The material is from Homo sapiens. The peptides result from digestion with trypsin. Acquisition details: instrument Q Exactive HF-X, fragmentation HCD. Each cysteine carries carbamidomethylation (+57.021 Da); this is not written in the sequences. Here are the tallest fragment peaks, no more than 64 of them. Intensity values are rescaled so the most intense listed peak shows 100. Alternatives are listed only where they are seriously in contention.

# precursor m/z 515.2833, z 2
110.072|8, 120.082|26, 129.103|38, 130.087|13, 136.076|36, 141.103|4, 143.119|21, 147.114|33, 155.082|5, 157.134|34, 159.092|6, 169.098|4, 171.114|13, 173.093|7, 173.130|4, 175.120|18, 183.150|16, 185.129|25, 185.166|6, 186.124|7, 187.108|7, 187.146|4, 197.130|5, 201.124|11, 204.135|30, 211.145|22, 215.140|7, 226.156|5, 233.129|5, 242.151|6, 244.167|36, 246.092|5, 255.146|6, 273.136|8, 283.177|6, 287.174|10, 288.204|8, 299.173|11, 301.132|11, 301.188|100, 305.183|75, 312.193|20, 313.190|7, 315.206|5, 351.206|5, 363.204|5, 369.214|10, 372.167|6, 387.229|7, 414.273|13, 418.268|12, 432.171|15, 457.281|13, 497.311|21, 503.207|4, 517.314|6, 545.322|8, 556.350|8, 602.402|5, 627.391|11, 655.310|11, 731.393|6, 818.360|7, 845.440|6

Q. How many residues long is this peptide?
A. 9 residues.

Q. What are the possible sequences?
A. LANWMIPGK (prob. 0.99)

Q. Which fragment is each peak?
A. 129.103 -> y1-H2O | 130.087 -> y1-NH3 | 147.114 -> y1 | 157.134 -> a2 | 159.092 -> imm W | 185.129 -> b2 | 186.124 -> y2-H2O | 187.108 -> y2-NH3 | 204.135 -> y2 | 283.177 -> y3-H2O | 299.173 -> b3 | 301.188 -> y3 | 372.167 -> internal ANW | 414.273 -> y4 | 432.171 -> internal NWM | 503.207 -> internal ANWM | 731.393 -> y6 | 845.440 -> y7